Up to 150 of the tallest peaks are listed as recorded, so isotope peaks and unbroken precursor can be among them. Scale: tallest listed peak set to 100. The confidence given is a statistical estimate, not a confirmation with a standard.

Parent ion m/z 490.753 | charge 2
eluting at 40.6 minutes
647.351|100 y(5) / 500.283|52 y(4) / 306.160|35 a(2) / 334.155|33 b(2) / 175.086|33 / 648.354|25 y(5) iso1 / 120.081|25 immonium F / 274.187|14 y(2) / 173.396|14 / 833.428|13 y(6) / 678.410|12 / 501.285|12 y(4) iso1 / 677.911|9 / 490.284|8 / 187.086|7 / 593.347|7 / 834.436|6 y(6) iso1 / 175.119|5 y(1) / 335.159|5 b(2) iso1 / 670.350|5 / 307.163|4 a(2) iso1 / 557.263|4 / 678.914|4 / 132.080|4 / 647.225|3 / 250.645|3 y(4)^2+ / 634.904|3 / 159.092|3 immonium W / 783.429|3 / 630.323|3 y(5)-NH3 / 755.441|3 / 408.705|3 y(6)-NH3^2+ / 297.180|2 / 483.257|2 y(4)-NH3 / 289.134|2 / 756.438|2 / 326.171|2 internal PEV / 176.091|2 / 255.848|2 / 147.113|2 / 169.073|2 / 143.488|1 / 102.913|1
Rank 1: FWFPEVR
How sure: 0.99
Calculated mass: 979.4916 Da; Bond coverage: 5 of 6; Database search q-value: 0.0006; Precursor neutral mass: 979.491 Da

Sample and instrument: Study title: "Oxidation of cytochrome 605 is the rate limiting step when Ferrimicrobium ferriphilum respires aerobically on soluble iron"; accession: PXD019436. The biological source of the sample is Ferrimicrobium acidiphilum DSM 19497. Sample details: run type: fraction series; strain: DSM 19497; material: cells; fraction: basic reverse phase fraction 03. Proteins were cut into peptides with trypsin. For these measurements the instrument was Orbitrap Fusion and fragmentation was done by HCD.